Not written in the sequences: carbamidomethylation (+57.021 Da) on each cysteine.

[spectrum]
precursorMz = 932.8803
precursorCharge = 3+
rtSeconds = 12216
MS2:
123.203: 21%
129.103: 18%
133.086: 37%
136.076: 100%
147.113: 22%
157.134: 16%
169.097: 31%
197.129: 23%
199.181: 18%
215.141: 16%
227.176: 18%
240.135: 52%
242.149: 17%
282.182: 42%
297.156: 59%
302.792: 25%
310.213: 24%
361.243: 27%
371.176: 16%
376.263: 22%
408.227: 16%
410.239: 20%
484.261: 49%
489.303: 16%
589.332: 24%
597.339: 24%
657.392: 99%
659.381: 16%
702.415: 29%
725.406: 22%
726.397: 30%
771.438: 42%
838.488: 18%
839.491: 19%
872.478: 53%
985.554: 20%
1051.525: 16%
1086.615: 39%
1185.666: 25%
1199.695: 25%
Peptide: LSVPAAMLIGAIYALIITLTNPAQITK, probability 90%
Modified residues: none | Molecular formula: C130H222N30O35S | Precursor error: -1.6 ppm | Backbone bonds with an ion: 9 of 26 | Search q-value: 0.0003 | Taxon: Proteus mirabilis | Measured neutral mass: 2795.619 Da
Matched peaks:
129.10: y1-H2O
136.08: Imm-Y
147.11: y1
169.10: int. PA
197.13: int. VP
199.18: int. LI-CO
215.14: int. IT
227.18: int. LI
240.14: int. PAA
242.15: int. QI
282.18: b3-H2O
297.16: int. PAQ
361.24: y3
371.18: int. PAAM
410.24: int. PAQI
484.26: int. PAAML
489.30: y4
597.34: int. PAAMLI
657.39: y6
771.44: y7
872.48: y8
985.55: y9
1086.62: y10
1199.70: y11

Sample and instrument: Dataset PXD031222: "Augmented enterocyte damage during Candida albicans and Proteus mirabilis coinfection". The study covers Candida albicans and Proteus mirabilis HI4320. Sample conditions: strain: HI4320; medium: KBM cell culture medium; treatment: none (unconditioned medium); time: 5 h. Enzymatic digestion was performed using trypsin. The measurements were made on Q Exactive HF.